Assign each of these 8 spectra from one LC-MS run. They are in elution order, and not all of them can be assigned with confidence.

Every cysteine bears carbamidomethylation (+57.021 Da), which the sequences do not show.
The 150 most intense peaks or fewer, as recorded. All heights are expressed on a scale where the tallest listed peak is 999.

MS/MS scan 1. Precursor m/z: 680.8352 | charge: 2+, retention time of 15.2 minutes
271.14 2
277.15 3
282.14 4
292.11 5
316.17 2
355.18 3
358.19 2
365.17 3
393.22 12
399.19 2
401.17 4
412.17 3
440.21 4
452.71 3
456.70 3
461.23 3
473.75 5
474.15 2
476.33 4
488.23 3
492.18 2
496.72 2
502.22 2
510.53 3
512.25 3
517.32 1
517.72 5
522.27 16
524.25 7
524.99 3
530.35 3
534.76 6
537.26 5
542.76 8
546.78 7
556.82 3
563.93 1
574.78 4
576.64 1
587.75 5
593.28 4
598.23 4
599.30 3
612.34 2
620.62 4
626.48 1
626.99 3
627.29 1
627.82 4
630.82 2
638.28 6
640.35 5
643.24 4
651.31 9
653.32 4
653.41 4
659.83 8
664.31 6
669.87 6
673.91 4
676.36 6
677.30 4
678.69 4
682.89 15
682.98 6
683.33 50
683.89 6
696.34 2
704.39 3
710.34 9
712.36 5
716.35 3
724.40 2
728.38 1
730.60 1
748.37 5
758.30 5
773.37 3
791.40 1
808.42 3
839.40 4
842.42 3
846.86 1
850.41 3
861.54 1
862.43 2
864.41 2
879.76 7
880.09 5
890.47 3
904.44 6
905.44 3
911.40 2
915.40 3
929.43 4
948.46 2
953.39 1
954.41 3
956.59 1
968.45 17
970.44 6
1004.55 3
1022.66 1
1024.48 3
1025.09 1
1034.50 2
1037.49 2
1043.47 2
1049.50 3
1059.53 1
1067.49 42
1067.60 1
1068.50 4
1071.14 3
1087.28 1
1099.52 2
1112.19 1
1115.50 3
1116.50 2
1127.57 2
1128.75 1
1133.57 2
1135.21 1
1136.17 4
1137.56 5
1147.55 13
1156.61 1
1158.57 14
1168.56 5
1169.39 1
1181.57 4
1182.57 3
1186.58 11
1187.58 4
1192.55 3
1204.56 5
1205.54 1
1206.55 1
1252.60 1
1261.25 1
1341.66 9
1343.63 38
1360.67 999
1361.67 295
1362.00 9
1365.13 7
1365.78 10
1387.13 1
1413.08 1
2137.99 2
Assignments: y(3) +FAR at 393.22, y(4) +E at 522.27, y(5) +E at 651.31, y(7)^2 +NR at 461.23, y(8)^2 +Y at 542.76, y(9)^2 +I at 599.30, b(2) +YI at 277.15, b(6) at 839.40, b(7) +E at 968.45, b(8) +F at 1115.50, b(9) +A at 1186.58, y(7)-NH3 at 904.44, y(7)-NH3^2 at 452.71, y(8)-NH3 at 1067.49, b(9)-H2O at 1168.56, p at 1360.67, y(7)-NH3 M+1 at 905.44, y(8)-NH3 M+1 at 1068.50, b(8) M+1 at 1116.50, b(9) M+1 at 1187.58, p M+1 at 1361.67
First choice: YIYNREEFAR [very likely]
Backbone bonds with an ion: 8 of 9 | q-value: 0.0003 | From protein: HLA class II histocompatibility antigen, DP beta 1 chain (HLA-DPB1, P04440) | Position in protein: 57-66 | Protein's organism: Homo sapiens

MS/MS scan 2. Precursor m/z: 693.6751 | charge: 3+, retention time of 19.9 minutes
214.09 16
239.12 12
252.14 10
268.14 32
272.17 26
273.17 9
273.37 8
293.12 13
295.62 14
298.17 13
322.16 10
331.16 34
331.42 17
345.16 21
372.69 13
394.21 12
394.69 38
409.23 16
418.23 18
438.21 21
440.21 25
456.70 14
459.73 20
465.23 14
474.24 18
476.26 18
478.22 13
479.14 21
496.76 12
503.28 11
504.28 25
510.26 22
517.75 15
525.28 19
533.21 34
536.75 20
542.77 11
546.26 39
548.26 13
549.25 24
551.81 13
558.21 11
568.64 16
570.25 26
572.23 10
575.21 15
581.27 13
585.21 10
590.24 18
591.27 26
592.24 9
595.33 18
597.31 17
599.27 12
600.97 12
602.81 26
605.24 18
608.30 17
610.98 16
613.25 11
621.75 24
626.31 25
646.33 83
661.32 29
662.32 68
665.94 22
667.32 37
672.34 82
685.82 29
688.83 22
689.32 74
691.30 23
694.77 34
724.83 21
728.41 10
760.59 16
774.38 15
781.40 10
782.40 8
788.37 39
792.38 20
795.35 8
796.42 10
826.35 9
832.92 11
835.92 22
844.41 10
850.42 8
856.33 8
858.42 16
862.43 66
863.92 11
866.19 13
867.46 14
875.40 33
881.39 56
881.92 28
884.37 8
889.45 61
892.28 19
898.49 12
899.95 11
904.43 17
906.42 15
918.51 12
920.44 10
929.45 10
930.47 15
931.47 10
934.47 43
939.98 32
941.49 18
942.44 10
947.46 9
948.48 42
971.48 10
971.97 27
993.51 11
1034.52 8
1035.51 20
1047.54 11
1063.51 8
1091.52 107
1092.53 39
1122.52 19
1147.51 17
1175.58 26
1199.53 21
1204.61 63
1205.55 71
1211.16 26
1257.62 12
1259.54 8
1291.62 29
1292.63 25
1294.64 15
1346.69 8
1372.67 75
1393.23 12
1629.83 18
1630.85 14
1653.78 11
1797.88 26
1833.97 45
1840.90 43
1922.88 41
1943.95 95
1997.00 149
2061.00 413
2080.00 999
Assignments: y(7) at 875.40, y(7)^2 at 438.21, b(5) at 689.32, b(5)^2 at 345.16, b(6) +V at 788.37, b(6)^2 at 394.69, b(10) at 1204.61, b(10)^2 at 602.81, b(11) +S at 1291.62, b(11)^2 at 646.33, y(12)-H2O at 1372.67, b(15)-H2O^2 at 862.43, b(11) M+1 at 1292.63
First choice: KYHEMVGVIFSDTFSYR [likely]

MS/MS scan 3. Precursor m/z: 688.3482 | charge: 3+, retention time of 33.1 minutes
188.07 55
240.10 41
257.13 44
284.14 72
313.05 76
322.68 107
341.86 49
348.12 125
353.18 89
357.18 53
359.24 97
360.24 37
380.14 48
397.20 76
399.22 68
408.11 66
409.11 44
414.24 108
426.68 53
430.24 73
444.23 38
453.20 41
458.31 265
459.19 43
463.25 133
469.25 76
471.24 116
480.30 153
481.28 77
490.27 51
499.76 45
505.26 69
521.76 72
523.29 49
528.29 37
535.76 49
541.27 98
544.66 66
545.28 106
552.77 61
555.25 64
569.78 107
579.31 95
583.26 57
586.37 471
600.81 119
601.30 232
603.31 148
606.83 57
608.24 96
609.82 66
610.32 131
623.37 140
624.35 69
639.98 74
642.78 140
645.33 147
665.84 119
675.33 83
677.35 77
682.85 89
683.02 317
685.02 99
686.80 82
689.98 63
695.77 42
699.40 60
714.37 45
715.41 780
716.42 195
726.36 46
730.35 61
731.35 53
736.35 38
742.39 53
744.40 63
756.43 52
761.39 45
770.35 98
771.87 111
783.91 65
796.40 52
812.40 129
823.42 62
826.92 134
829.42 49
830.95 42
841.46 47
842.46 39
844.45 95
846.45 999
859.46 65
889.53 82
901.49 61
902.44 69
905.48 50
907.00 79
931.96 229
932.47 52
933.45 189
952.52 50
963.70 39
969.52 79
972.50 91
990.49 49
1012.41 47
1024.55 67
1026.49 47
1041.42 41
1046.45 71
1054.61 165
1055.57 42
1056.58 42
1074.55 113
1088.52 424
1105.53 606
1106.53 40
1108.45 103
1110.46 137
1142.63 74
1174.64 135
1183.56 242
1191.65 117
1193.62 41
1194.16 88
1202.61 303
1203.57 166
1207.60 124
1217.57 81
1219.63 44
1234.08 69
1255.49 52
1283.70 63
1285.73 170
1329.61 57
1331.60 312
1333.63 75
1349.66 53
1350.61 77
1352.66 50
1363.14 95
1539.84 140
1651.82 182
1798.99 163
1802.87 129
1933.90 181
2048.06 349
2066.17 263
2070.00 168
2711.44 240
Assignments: y(3) +ALR at 359.24, y(4) +V at 458.31, y(5) +Q at 586.37, y(6) +E at 715.41, y(7) +M at 846.45, y(9) +DL at 1074.55, b(2) +(pyro)-QQ at 240.10, b(3) +L at 353.18, b(4) +K at 481.28, b(10) at 1217.57, y(7)-NH3 at 829.42, y(10)-H2O at 1203.57, b(11)-NH3 at 1331.60, int. EQV at 357.18, int. KPYT at 490.27, y(6) M+1 at 716.42
First choice: (pyro)-QQLKPYTM(ox)DLMEQVALR [very likely]; or (pyro)-QQLKPYTMDLM(ox)EQVALR [long shot]
Backbone bonds with an ion: 9 of 16 | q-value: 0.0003 | From protein: Apolipoprotein A-V (APOA5, Q6Q788) | Position in protein: 127-143 | Protein's organism: Homo sapiens

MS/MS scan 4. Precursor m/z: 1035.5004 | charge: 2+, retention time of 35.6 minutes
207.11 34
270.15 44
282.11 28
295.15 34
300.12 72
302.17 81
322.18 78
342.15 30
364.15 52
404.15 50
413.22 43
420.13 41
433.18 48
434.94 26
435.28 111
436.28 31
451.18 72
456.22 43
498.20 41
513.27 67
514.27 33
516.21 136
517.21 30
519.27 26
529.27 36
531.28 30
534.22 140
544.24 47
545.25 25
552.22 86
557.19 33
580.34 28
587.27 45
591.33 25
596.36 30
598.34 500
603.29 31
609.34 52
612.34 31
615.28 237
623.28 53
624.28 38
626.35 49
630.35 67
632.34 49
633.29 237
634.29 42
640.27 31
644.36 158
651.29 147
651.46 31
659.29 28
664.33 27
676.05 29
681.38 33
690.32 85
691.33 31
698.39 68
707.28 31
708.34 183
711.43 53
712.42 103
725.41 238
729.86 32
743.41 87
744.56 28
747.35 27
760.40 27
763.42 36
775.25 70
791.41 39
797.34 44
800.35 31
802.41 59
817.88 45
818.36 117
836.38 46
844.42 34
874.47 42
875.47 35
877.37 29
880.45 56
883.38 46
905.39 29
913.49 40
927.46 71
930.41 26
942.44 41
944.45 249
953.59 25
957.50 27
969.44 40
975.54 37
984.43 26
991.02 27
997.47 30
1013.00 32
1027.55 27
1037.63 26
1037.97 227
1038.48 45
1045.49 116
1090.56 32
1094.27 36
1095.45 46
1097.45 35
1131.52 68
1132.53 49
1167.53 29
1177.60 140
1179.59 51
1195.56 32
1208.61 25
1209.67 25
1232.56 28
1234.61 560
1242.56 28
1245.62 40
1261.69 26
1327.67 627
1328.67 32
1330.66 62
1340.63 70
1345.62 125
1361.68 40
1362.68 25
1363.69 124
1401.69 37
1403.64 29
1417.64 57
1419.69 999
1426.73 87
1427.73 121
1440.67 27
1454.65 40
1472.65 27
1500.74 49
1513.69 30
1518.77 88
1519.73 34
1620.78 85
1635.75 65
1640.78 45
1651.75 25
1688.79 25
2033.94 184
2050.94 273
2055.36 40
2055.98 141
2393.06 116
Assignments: y(3) +IFR at 435.28, y(4) +Y at 598.34, y(5) +I at 711.43, y(6) +Y at 874.47, y(7) +T at 975.54, y(8) +D at 1090.56, y(9) +S at 1177.60, y(10) +G at 1234.61, y(12) +GQ at 1419.69, y(13) +V at 1518.77, b(3) +SFE at 364.15, b(4) +S at 451.18, b(5) +T at 552.22, b(6) +V at 651.29, b(8) +GQ at 836.38, b(11) +GSD at 1095.45, b(14) +TYI at 1472.65, y(11)-NH3 at 1345.62, y(12)-H2O at 1401.69, y(13)-H2O at 1500.74, b(4)-H2O at 433.18, b(5)-H2O at 534.22, b(6)-H2O at 633.29, b(7)-H2O at 690.32, b(8)-H2O at 818.36, b(14)-H2O at 1454.65, a(2) at 207.11, y(3) M+1 at 436.28, b(6)-H2O M+1 at 634.29, y(6) M+1 at 875.47
First choice: SFESTVGQGSDTYIYIFR [very likely]
Backbone bonds with an ion: 12 of 17 | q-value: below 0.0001 | From protein: Cation-dependent mannose-6-phosphate receptor (M6PR, P20645) | Position in protein: 59-76 | Protein's organism: Homo sapiens

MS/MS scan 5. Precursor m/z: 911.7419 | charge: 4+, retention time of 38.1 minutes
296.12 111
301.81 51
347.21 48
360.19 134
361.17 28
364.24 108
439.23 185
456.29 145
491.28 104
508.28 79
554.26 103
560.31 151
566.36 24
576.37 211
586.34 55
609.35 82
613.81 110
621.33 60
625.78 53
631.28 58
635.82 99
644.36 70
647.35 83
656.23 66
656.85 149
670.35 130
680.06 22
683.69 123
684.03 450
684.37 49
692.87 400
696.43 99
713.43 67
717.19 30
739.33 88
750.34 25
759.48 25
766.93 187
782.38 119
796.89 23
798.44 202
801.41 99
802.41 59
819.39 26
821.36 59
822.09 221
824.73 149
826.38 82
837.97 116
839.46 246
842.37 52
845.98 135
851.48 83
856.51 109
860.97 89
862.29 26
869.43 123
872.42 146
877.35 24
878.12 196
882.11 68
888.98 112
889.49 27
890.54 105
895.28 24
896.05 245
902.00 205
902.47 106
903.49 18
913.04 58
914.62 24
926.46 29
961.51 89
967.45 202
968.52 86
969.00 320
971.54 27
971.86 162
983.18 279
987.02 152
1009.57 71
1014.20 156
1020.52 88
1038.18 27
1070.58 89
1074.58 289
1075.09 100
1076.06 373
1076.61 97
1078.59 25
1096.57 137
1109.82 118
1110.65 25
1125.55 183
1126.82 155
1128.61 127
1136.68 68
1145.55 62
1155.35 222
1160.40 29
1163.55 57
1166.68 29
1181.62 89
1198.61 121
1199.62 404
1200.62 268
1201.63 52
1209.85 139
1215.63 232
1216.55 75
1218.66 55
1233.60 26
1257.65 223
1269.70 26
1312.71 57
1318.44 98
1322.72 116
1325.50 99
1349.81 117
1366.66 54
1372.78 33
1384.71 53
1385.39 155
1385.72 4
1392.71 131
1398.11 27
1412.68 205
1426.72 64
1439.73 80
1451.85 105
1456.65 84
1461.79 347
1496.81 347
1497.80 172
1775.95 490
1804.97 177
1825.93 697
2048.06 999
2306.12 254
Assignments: y(12)^2 at 609.35, y(16)^2 at 837.97, y(17) +T at 1775.95, y(18)^2 +C at 968.52, y(19)^3 +L at 683.69, y(20)^2 +V at 1074.58, y(29)^3 at 1014.20, b(4) at 491.28, b(11) at 1199.62, b(12) +L at 1312.71, b(12)^2 at 656.85, b(14) +AL at 1496.81, b(15)^2 +V at 798.44, b(3)-H2O at 360.19, b(11)-H2O at 1181.62, b(16)-H2O^2 at 845.98, y(20)^2 M+1 at 1075.09, b(11) M+1 at 1200.62, b(11) M+2 at 1201.63
First choice: LTYLLESHGGQLALVLCTVDSRPPAQLALSHAGR [very likely]
Backbone bonds with an ion: 10 of 33 | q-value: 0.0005 | From protein: Sialoadhesin (SIGLEC1, Q9BZZ2) | Position in protein: 1177-1210 | Protein's organism: Homo sapiens

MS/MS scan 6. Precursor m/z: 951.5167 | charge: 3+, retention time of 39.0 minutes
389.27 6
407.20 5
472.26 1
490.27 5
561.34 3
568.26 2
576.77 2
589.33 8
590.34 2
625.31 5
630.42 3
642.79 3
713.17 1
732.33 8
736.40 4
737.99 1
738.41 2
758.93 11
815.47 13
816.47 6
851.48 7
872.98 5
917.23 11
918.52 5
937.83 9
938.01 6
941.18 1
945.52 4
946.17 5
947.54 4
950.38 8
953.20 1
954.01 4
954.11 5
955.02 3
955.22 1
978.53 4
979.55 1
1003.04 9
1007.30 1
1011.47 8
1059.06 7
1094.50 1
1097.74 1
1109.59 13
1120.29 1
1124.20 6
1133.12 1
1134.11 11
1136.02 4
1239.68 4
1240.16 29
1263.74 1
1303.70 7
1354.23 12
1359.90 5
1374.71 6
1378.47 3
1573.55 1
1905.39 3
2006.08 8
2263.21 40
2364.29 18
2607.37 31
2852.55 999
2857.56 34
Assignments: y(7) at 815.47, y(13)^2 at 758.93, y(16)^2 +MNI at 938.01, y(18)^2 +LE at 1059.06, y(21)^2 +DVF at 1239.68, y(22)^2 +K at 1303.70, b(4) at 490.27, b(5) +V at 589.33, b(6) +F at 736.40, b(8) +LE at 978.53, b(4)-H2O at 472.26, a(5) at 561.34, p-H2O^3 at 945.52, p at 2852.55, y(7) M+1 at 816.47
First choice: VFKDVFLEMNIPYSVVRGEQIQLK [toss-up]

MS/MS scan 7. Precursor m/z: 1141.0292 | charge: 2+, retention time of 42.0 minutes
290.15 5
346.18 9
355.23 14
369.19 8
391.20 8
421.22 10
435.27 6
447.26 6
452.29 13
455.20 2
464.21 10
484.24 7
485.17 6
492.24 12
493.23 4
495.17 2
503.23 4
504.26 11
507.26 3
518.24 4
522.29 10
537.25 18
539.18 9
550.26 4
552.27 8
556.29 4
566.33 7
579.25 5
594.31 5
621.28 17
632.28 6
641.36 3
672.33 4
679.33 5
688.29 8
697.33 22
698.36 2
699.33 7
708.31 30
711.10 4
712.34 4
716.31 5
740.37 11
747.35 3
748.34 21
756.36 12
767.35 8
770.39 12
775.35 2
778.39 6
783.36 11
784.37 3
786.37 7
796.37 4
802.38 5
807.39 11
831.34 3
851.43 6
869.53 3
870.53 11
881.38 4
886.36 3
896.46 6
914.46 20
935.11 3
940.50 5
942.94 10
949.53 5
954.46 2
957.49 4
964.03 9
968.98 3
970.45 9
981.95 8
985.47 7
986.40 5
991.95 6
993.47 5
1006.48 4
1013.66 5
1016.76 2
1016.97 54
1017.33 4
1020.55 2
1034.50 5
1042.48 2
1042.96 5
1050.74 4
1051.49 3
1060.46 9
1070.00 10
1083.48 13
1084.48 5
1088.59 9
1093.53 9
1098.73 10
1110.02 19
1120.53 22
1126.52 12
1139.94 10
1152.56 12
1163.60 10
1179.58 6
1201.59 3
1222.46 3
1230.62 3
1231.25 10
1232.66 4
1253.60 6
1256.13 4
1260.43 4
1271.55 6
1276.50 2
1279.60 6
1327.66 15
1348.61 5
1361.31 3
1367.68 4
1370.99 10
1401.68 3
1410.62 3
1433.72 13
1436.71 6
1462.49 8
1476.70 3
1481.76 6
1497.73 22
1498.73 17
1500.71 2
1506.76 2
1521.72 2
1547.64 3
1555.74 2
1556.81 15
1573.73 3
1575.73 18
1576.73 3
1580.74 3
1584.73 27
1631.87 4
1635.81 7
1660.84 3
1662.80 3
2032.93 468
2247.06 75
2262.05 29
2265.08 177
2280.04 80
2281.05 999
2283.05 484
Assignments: y(3) +ESR at 391.20, y(4) +T at 492.24, y(5) +E at 621.28, y(6) +S at 708.31, y(7) +V at 807.39, y(8) +F at 954.46, y(9) +E at 1083.48, y(11) +LG at 1253.60, y(14) +SPM(ox) at 1584.73, y(18) at 2032.93, y(18)^2 at 1016.97, b(3) +TFP at 346.18, b(5) +GF at 550.26, b(6) +F at 697.33, b(14) at 1573.73, b(6)-H2O at 679.33, b(14)-H2O at 1555.74, p at 2281.05, y(9) M+1 at 1084.48
First choice: TFPGFFSPM(ox)LGEFVSETESR [very likely]
Backbone bonds with an ion: 12 of 19 | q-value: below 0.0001 | From protein: Fibrinogen alpha chain (FGA, P02671) | Position in protein: 528-547 | Protein's organism: Homo sapiens

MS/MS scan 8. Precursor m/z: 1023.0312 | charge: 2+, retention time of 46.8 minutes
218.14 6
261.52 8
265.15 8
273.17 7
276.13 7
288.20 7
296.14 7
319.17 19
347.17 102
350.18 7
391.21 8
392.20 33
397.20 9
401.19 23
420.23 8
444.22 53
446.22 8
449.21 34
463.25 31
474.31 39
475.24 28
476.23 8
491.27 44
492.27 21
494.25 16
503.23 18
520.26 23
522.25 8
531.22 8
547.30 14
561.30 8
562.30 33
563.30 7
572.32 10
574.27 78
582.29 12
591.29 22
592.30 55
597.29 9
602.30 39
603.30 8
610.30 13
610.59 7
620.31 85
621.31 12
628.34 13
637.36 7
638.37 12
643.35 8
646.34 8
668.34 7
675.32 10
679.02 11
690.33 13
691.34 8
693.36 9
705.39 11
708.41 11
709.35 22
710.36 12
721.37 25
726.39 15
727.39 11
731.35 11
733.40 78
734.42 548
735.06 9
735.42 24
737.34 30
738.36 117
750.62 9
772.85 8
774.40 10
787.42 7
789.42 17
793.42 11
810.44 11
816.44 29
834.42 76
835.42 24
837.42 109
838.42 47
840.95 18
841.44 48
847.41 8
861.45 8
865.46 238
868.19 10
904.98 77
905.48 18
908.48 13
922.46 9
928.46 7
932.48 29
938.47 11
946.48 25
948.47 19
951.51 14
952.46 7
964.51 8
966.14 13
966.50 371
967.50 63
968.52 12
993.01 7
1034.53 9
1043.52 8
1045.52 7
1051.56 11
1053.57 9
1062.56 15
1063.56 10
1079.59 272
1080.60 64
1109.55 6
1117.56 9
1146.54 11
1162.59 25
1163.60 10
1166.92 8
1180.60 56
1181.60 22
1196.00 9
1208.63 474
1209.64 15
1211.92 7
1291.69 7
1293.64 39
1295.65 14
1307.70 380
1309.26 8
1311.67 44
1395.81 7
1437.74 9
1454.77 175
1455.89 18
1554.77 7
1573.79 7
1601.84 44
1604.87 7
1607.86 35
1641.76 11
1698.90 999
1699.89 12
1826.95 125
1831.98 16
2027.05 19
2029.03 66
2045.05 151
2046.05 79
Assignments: y(2) +IR at 288.20, y(4) +SV at 474.31, y(5) +Y at 637.36, y(6) +P at 734.42, y(7) +M at 865.46, y(8) +T at 966.50, y(9) +L at 1079.59, y(10) +E at 1208.63, y(11) +V at 1307.70, y(12) +F at 1454.77, y(13) +F at 1601.84, y(14) +P at 1698.90, y(15) +Q at 1826.95, b(3) +AFQ at 347.17, b(4) +P at 444.22, b(5) +F at 591.29, b(6) +F at 738.36, b(7) +V at 837.42, b(10) +ELT at 1180.60, b(11) +M at 1311.67, y(8)-NH3^2 at 475.24, y(9)-NH3 at 1062.56, y(12)-NH3 at 1437.74, y(14)-H2O^2 at 840.95, y(14)-NH3^2 at 841.44, y(15)-H2O^2 at 904.98, b(5)-NH3 at 574.27, b(8)-H2O at 948.47, b(10)-H2O at 1162.59, b(11)-H2O at 1293.64, b(14)-NH3 at 1641.76, a(3) at 319.17, a(5) at 563.30, p at 2045.05, int. FQ at 276.13, int. PFF at 392.20, int. FQPF at 520.26, int. PFFVE at 620.31, int. PFFVEL at 733.40, int. PFFVE M+1 at 621.31, y(6) M+1 at 735.42, b(7) M+1 at 838.42, y(15)-H2O^2 M+1 at 905.48, y(8) M+1 at 967.50, y(8) M+2 at 968.52, y(9)-NH3 M+1 at 1063.56, y(9) M+1 at 1080.60, b(10)-H2O M+1 at 1163.60, b(10) M+1 at 1181.60, y(10) M+1 at 1209.64, y(14) M+1 at 1699.89, p M+1 at 2046.05
First choice: AFQPFFVELTMPYSVIR [near certain]
Backbone bonds with an ion: 13 of 16 | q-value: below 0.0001

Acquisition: The specimen is from Homo sapiens. Enzymatic digestion was performed using trypsin. The mass spectrometer used for acquisition was maXis.